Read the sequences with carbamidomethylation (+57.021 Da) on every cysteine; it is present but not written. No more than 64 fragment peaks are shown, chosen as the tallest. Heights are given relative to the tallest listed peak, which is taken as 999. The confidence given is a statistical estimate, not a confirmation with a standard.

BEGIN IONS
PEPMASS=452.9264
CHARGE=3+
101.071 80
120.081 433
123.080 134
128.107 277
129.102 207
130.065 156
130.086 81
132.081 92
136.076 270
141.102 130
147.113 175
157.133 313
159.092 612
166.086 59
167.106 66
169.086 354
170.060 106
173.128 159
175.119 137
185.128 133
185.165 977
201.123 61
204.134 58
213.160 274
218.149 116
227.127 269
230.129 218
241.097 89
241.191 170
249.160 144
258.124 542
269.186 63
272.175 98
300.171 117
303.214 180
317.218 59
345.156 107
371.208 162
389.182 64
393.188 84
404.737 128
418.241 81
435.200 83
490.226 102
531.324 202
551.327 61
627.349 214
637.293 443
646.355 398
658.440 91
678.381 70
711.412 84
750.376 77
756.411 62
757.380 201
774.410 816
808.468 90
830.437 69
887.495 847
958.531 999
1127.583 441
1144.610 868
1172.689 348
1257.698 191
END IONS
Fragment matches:
- y(8), 958.531
- a(2), 185.165
- y(9), 1144.610
- y(7), 887.495
- y(6), 774.410
- immonium W, 159.092
- internal WA, 258.124
- y(9)-NH3, 1127.583
- y(5), 646.355
- internal AI-CO, 157.133
- b(2), 213.160
- internal WA-CO, 230.129
- y(1)-H2O, 129.102
- y(4), 531.324
- y(6)-NH3, 757.380
- y(10), 1257.698
- y(2), 303.214
- y(1), 147.113
- internal LWA, 371.208
- internal AI, 185.128
- internal LW, 300.171
- internal LW-CO, 272.175
- b(6), 711.412
- y(1)-NH3, 130.086
- y(3), 418.241
- immonium Q, 101.071
Proposed peptide: VLWAIQDLDRK
Chance of being right: 0.99
Calculated mass: 1355.7561 Da
Mass error: +0.9 ppm
Backbone bonds with an ion: 10 of 10
Observed mass: 1355.757 Da

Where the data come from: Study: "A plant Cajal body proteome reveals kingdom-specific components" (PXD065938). Material from Nicotiana benthamiana was analysed. Conditions of this sample: material: leaf nuclear fractions and isolated Cajal bodies; extract: fluorescence-activated sorted nuclei and particles, crosslink reversed; method: label-free, Orbitrap Exploris 480, top20 HCD; pooled peak list. The protease used was trypsin. Charge deconvolution was applied to those fragments whose charge was readable.